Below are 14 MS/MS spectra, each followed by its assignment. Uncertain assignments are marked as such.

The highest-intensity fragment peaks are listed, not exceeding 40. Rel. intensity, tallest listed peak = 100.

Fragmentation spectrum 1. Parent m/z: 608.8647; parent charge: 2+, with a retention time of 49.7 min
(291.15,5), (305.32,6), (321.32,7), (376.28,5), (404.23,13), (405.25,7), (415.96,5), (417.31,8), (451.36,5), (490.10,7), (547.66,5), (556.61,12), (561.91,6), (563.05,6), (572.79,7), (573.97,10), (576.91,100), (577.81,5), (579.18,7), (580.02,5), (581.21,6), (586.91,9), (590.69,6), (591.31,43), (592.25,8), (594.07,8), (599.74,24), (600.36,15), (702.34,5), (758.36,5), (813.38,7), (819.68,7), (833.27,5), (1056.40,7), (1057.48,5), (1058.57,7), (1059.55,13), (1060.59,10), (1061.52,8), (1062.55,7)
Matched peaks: no assignments
Ranking: no confident match

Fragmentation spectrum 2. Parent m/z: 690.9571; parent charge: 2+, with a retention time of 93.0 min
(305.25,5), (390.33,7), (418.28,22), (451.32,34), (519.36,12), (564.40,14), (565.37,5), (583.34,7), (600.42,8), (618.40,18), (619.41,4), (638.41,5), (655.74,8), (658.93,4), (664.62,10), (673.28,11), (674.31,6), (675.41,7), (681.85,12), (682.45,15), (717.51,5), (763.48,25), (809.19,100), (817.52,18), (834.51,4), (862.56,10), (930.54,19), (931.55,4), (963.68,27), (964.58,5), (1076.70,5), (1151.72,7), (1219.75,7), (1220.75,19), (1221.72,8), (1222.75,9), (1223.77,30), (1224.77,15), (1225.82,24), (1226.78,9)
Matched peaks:
- y1, 451.32
- y2, 564.40
- y4, 763.48
- y5, 862.56
- y6, 963.68
- b1, 418.28
- b2, 519.36
- b3, 618.40
- b5, 817.52
- b6, 930.54
- y3-NH3, 675.41
- b3-H2O, 600.42
- a1, 390.33
- parent-H2O^2, 681.85
- y2 13C, 565.37
- b3 13C, 619.41
- b6 13C, 931.55
- y6 13C, 964.58
Ranking:
#1 [TMTpro]-LTVAQIK[TMTpro]	likely, 75%
#2 something else	long shot, 25%

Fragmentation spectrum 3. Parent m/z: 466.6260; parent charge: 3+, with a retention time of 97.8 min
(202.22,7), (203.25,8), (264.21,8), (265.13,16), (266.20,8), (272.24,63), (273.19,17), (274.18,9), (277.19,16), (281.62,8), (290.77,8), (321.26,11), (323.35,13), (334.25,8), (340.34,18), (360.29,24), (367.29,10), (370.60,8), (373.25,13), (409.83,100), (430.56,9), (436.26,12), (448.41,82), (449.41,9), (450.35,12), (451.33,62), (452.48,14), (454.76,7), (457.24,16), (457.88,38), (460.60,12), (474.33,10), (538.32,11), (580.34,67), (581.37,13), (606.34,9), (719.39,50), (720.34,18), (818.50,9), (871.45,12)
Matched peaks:
- y1, 451.33
- y2, 580.34
- y2^2, 290.77
- y3^2, 340.34
- b1, 436.26
- b4, 719.39
- b4^2, 360.29
- b5, 818.50
- b5^2, 409.83
- b6^2, 474.33
- y1 13C, 452.48
- y2 13C, 581.37
- b4 13C, 720.34
Ranking:
#1 [TMTpro]-MIVAVEK[TMTpro]	toss-up, 50%
#2 something else	toss-up, 50%

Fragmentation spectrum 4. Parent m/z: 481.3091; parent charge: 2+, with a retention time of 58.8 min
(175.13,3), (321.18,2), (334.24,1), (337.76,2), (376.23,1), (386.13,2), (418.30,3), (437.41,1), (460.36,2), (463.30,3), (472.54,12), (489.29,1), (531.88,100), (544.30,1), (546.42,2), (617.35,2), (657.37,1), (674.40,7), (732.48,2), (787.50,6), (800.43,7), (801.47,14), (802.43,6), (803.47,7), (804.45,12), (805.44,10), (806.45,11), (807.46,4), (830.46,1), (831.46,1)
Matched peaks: no assignments
Ranking: none found

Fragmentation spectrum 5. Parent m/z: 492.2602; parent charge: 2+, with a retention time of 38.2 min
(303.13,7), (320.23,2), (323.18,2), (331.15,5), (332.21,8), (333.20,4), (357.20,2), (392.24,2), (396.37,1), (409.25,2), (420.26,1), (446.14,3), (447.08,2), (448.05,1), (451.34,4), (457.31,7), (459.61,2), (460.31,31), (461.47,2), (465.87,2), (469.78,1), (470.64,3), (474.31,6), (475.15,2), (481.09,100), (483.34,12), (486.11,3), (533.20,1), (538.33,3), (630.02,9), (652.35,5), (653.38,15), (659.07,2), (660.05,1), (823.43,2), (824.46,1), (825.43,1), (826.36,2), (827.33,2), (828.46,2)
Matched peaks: no assignments
Ranking: no peptide assigned

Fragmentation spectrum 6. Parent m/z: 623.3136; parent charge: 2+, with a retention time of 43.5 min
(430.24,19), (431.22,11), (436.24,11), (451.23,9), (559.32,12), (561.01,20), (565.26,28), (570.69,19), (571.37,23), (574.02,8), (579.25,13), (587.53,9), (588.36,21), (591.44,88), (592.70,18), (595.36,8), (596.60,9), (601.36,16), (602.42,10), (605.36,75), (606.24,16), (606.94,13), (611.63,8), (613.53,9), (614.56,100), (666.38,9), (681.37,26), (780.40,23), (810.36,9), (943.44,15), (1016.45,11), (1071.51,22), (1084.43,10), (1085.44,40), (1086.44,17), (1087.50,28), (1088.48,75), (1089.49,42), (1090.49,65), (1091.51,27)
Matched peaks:
- y5, 681.37
- y6, 810.36
- b1, 436.24
- b2, 565.26
- b3, 666.38
- b4, 780.40
- b5, 943.44
- b6, 1071.51
- parent-H2O^2, 614.56
Ranking:
#1 [TMTpro]-METNYQR	very likely, 90%
Mods: a TMTpro tag on the N-terminus; Backbone bonds with an ion: 6 of 6

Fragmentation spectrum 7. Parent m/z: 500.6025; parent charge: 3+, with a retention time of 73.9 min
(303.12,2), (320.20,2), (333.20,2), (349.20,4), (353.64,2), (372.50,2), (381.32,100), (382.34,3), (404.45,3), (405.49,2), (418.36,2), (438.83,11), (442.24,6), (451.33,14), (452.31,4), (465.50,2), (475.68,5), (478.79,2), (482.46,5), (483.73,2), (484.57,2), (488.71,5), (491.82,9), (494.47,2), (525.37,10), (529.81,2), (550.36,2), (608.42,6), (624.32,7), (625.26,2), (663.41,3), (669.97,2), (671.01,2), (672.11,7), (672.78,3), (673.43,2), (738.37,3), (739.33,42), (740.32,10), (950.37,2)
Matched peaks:
- y4, 442.24
- y6^2, 381.32
- y7^2, 438.83
- b3, 624.32
- b4, 739.33
- b9^2, 663.41
- b3 13C, 625.26
- b4 13C, 740.32
Ranking:
#1 [TMTpro]-FGDDYRPGLR	likely, 75%
#2 something else	long shot, 25%

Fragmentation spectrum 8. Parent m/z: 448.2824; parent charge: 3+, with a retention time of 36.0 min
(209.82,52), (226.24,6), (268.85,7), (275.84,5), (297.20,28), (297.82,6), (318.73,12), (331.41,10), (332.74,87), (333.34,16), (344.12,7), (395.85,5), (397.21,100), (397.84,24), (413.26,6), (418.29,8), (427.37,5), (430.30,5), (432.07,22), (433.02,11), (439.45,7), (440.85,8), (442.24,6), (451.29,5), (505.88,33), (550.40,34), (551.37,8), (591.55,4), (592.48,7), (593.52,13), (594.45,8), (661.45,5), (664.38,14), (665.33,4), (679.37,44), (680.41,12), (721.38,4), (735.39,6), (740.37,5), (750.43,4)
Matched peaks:
- y1, 451.29
- y1^2, 226.24
- y4, 679.37
- y5^2, 397.21
- b3, 664.38
- b3^2, 332.74
- b4, 721.38
- b5^2, 418.29
- b3 13C, 665.33
- y4 13C, 680.41
Ranking:
#1 [TMTpro]-FVIGNGK[TMTpro]	toss-up, 55%
#2 something else	toss-up, 45%

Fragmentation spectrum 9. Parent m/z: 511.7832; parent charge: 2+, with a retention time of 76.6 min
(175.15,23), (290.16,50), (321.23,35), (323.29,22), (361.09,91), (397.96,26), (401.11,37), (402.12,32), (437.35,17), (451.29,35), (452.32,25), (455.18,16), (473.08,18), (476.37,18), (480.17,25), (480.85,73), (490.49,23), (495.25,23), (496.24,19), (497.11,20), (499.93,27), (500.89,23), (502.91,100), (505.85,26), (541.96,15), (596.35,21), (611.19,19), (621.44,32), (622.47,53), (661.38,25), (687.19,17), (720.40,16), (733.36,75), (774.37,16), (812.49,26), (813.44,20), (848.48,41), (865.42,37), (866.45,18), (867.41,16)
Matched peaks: no assignments
Ranking: unidentified

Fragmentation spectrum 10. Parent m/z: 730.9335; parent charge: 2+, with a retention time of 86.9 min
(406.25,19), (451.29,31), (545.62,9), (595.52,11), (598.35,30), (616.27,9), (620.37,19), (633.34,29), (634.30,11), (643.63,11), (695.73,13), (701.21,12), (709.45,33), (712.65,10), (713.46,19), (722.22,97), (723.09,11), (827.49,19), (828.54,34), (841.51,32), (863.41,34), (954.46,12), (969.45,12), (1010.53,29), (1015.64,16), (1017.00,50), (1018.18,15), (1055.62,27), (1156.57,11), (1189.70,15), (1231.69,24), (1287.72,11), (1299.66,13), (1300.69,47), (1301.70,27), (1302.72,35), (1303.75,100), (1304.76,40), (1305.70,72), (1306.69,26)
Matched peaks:
- y1, 451.29
- y2, 598.35
- y4, 841.51
- y5, 954.46
- y6, 1055.62
- b1, 406.25
- b3, 620.37
- b5, 863.41
- b6, 1010.53
- y3-H2O, 709.45
- parent-H2O^2, 722.22
Ranking:
#1 [TMTpro]-TTLNEFK[TMTpro]	likely, 75%
#2 something else	long shot, 25%

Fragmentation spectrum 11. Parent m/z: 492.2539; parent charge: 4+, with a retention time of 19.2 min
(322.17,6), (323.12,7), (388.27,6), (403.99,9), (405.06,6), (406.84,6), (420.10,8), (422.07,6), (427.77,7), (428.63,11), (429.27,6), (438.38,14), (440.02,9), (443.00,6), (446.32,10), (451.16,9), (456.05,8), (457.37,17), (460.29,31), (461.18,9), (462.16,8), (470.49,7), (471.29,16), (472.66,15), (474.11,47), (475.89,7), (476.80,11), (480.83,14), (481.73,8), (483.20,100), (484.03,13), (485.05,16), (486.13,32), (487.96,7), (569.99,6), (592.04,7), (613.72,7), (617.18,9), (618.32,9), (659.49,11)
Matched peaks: no assignments
Ranking: unidentified

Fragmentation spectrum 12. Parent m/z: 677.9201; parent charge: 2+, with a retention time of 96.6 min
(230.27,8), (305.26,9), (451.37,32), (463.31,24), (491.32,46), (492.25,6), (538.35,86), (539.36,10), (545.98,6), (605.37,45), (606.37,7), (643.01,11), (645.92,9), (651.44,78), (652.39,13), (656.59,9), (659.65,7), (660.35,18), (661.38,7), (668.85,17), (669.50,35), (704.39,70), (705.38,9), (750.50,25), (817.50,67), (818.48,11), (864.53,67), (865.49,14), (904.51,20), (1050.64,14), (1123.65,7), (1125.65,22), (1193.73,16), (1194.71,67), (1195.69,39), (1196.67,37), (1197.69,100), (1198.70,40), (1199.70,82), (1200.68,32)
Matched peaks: no assignments
Ranking: no reliable match

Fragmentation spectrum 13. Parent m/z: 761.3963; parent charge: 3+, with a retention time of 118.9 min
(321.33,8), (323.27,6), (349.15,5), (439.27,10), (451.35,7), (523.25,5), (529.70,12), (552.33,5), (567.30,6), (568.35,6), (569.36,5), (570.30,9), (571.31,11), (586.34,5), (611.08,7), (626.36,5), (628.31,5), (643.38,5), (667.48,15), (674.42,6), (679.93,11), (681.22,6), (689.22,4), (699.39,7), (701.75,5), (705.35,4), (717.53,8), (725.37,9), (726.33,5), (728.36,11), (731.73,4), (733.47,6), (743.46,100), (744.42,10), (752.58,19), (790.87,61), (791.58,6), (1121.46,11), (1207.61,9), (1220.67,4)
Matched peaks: no assignments
Ranking: none found

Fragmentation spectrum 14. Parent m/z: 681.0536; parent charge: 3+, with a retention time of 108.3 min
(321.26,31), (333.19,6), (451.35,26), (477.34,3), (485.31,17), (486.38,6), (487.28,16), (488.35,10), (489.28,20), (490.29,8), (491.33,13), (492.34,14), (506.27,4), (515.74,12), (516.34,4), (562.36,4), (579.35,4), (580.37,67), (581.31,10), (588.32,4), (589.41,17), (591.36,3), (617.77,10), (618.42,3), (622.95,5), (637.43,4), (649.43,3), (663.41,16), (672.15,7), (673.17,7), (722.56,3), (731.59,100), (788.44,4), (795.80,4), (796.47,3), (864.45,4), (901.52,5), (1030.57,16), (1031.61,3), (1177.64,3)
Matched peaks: no assignments
Ranking: unidentified

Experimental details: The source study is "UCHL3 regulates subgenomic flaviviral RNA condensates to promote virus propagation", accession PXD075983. Sample from Homo sapiens. The study asks which host proteins associate with Zika virus subgenomic flaviviral RNA (sfRNA) during infection. HEK293 cells expressing a BoxB-tagged sfRNA or a control RNA motif together with the BASU biotin ligase were infected with Zika virus or mock-infected, and biotinylated proteins were captured on streptavidin and quantified by isobaric-labelled LC-MS/MS. Biotin-labelled proteins captured on streptavidin magnetic beads, eluted by boiling, digested, TMT labelled, peptides fractionated; LC-MS/MS on Q Exactive Orbitrap. Digested with trypsin. Spectra from Q Exactive HF, fragmentation method CID. The fragment scans are low resolution (about ±0.5 m/z).